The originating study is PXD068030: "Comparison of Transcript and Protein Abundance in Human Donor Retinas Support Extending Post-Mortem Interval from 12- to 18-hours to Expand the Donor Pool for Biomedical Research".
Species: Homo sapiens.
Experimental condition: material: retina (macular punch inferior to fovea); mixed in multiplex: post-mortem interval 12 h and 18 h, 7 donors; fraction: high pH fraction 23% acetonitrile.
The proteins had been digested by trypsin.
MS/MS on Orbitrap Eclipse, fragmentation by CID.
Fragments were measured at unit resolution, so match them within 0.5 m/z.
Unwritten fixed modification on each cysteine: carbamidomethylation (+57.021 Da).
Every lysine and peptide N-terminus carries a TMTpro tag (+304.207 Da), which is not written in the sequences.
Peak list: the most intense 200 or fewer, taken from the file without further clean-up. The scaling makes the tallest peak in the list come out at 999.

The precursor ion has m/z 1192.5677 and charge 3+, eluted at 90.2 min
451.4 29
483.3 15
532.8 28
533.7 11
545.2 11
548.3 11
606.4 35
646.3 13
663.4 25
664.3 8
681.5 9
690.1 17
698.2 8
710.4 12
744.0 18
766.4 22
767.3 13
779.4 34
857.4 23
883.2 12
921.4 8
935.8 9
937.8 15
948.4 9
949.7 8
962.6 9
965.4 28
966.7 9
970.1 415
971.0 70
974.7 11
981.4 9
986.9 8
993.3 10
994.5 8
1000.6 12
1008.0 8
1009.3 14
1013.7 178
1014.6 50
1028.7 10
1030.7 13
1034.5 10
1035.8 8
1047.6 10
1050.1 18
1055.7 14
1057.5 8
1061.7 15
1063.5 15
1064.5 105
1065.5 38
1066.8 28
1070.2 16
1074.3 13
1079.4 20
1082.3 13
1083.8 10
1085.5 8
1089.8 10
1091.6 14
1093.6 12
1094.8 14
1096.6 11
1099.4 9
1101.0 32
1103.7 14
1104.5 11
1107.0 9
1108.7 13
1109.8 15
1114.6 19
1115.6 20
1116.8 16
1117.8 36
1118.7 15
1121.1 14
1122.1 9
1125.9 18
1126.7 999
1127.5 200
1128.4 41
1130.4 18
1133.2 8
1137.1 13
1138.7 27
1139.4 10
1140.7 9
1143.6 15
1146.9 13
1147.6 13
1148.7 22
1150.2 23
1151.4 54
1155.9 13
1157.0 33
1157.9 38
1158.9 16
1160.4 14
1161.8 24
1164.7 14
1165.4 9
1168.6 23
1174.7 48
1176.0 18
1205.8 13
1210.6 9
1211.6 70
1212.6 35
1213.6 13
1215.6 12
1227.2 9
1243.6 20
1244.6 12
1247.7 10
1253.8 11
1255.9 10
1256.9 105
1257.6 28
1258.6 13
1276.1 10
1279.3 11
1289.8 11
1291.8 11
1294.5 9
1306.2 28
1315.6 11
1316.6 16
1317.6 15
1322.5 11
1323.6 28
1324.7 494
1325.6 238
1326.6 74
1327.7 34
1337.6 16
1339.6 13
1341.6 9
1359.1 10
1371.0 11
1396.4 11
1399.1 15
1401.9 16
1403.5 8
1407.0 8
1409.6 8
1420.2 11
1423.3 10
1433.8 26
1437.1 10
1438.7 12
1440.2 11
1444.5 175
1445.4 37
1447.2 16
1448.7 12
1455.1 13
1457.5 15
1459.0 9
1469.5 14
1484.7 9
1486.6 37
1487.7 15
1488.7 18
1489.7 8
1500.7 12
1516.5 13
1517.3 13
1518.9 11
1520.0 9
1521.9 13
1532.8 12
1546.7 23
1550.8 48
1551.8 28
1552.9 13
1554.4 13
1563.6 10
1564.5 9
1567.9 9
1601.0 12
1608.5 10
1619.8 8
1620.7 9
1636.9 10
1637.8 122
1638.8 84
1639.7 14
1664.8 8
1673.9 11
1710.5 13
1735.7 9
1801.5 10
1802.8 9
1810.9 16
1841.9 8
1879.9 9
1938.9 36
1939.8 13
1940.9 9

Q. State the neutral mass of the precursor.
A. The m/z less the proton mass (1.00728), all multiplied by 3, is 3574.681 Da.

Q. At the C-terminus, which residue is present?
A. That is lysine (K).

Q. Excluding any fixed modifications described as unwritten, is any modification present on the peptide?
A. Yes. What should be reported: oxidation on M22.

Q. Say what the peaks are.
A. 451.4 -> y1 +K, 857.4 -> y4 +M[Oxidation]CV, 1938.9 -> y13, 970.1 -> y13(2+), 1013.7 -> y14(2+) +S, 1126.7 -> y16(2+) +PE, 1256.9 -> y18(2+) +FL, 1306.2 -> y19(2+) +V, 779.4 -> b5, 965.4 -> b6 +W, 1064.5 -> b7 +V, 1211.6 -> b8 +F, 1324.7 -> b9 +L, 1550.8 -> b11 +PE, 1637.8 -> b12 +S, 1433.8 -> b22(2+), 1065.5 -> b7 isotope, 1212.6 -> b8 isotope, 1325.6 -> b9 isotope, 1551.8 -> b11 isotope, 1638.8 -> b12 isotope, 1939.8 -> y13 isotope

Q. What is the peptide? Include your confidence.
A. ACGADWVFLPESPPEEGWEEQM[Oxidation]CVK (prob. 99%)

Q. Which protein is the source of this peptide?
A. ATP-dependent 6-phosphofructokinase, platelet type (PFKP, Q01813), residues 231 to 255.

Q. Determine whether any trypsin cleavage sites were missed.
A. The peptide contains none.

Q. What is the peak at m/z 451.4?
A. The peak at m/z 451.4 belongs to y1, i.e. the last residue (K), charge 1+.